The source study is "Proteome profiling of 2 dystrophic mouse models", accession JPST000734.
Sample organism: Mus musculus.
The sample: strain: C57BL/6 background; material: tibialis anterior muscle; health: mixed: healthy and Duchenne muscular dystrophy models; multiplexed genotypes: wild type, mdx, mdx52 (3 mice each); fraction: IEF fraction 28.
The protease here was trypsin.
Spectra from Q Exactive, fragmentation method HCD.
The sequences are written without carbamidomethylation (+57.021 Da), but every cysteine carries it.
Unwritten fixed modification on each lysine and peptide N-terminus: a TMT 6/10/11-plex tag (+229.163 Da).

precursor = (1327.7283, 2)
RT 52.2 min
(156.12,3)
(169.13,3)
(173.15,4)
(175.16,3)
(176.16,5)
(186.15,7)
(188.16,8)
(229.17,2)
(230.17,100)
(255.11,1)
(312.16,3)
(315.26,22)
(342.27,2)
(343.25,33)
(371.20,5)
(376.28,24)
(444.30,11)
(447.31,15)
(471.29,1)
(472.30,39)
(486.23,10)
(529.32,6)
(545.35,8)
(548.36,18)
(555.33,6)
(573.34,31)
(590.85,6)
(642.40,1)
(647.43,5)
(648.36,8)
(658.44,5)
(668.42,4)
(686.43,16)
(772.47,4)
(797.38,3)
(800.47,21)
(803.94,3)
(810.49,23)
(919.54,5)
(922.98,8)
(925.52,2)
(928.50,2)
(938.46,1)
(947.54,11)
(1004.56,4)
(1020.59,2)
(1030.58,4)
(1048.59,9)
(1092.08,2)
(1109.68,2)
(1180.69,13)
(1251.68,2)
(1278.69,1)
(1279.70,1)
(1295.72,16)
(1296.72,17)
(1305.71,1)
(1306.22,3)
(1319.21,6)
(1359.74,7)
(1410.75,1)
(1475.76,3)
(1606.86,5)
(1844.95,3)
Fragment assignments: 376.28: y1 +K; 447.31: y2 +A; 548.36: y3 +T; 647.43: y4 +V; 810.49: y5 +Y; 925.52: y6 +D; 1180.69: y8 +RV; 1295.72: y9 +D; 648.36: y9 2+; 1410.75: y10 +D; 1606.86: y12 +PV; 803.94: y12 2+; 1092.08: y17 2+; 343.25: b1 +I; 472.30: b2 +E; 573.34: b3 +T; 686.43: b4 +L; 800.47: b5 +N; 947.54: b6 +F; 1048.59: b7 +T; 1359.74: b10 +PVD; 1844.95: b14; 922.98: b14 2+; 1278.69: y9-NH3; 555.33: b3-H2O; 668.42: b4-H2O; 1030.58: b7-H2O; 315.26: a1; 444.30: a2; 545.35: a3; 658.44: a4; 772.47: a5; 919.54: a6; 1020.59: a7; 1319.21: prec-NH3 2+; 312.16: internal PVD; 371.20: internal DRV; 486.23: internal VDDR; 230.17: tag ion; 1279.70: y9-NH3 isotope; 1296.72: y9 isotope
Ranked matches: {"IETLNFTPVDDRVDYVTAK": "secure, 99%"}
Elemental formula: C114[13C]8H194N26[15N]2O37; Calculated monoisotopic mass: 2653.4369 Da; Precursor error: +1.9 ppm; Bonds covered: 16 of 18; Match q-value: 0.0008; Protein match: Nebulin (Neb, A0A571BF58); Species: Mus musculus; Measured neutral mass: 2653.442 Da